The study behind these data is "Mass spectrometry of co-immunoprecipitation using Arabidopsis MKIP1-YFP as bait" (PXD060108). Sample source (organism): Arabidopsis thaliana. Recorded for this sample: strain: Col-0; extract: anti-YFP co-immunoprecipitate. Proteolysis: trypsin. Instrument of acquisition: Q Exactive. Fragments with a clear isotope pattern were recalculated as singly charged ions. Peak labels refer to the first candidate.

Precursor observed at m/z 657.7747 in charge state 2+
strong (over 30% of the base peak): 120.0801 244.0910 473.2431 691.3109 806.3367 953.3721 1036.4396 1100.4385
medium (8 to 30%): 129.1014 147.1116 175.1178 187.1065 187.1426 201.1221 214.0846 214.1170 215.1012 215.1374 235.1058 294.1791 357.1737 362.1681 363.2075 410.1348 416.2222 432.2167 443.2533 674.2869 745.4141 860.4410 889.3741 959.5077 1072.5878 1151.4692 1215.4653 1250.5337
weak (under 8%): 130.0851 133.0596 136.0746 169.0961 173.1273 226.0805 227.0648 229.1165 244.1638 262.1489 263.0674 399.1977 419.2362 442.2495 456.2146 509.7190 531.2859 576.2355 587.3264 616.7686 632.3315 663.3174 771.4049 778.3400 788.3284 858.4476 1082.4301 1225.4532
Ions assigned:
y1: 175.12
y2: 262.15
y4: 416.22
y5: 473.24
y6: 691.31
y7: 806.34
y8: 953.37
y9: 1100.44
y10: 1215.47
b2: 215.10
b3: 362.17
y4-NH3: 399.20
y5-NH3: 456.21
y6-NH3: 674.29
y7-H2O: 788.33
y8-CH4SO: 889.37
y9-CH4SO: 1036.44
y9-H2O: 1082.43
y10-CH4SO: 1151.47
a2: 187.11
internal-M[+15.9949]D: 263.07
internal-DFM[+15.9949]: 410.13
Imm-F: 120.08
Ranking: {"VDFM[+15.9949]DW[+31.9898]GPGSR": "90%"}
Formula: C56H79N15O20S | Calculated monoisotopic mass: 1313.5347 Da | Error: +0.1 ppm | Intensity explained: 58% | Bonds covered: 9 of 10 | Precursor neutral mass: 1313.535 Da